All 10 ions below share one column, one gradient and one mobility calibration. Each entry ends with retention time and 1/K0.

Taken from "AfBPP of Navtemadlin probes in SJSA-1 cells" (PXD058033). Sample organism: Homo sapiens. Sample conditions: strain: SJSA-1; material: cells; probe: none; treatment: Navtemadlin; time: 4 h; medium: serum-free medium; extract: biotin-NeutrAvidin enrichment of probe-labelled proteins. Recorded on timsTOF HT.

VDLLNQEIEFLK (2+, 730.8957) RT 18.8 min; 1/K0 = 1.069
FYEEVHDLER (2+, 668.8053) RT 8.0 min; 1/K0 = 1.019
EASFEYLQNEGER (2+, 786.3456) RT 9.4 min; 1/K0 = 1.052
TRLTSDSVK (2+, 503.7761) RT 3.4 min; 1/K0 = 0.867
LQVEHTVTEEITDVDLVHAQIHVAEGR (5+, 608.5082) RT 15.5 min; 1/K0 = 0.924
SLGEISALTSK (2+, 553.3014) RT 9.6 min; 1/K0 = 0.900
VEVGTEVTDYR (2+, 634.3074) RT 8.0 min; 1/K0 = 1.000
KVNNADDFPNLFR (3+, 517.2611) RT 12.2 min; 1/K0 = 0.860
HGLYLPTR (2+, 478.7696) RT 7.9 min; 1/K0 = 0.887
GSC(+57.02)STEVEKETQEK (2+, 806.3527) RT 3.4 min; 1/K0 = 1.095